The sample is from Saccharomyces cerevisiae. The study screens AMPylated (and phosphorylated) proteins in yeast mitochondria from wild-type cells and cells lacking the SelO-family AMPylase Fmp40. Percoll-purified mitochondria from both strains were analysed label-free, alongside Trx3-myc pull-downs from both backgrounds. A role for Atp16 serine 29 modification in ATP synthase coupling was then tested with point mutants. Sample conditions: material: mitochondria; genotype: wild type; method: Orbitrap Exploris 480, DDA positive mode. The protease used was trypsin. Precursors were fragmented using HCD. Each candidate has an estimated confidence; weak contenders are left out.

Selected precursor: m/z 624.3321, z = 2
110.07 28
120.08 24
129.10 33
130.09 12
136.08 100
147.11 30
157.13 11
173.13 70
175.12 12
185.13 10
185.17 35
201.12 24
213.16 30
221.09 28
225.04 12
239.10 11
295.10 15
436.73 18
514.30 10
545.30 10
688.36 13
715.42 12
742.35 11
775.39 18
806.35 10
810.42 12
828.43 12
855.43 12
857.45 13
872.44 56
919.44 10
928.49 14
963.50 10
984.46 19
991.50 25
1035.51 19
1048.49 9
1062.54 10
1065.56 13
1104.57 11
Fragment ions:
175.12 → y1 +R
688.36 → y6
775.39 → y7 +S
872.44 → y8 +P
436.73 → y8++
1035.51 → y9 +Y
213.16 → b2 +LV
185.17 → a2
136.08 → imm(Y)
Proposed peptide: LVYPSWAQGAR
ID confidence: 0.99
Monoisotopic mass: 1246.6459 Da; Error: +3.0 ppm; Bond coverage: 5 of 10; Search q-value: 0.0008; Source protein: Uncharacterized membrane protein YNL320W (YNL320W, P42840); Measured neutral mass: 1246.650 Da; Residues the ladder does not order: L1-V2, W6-A10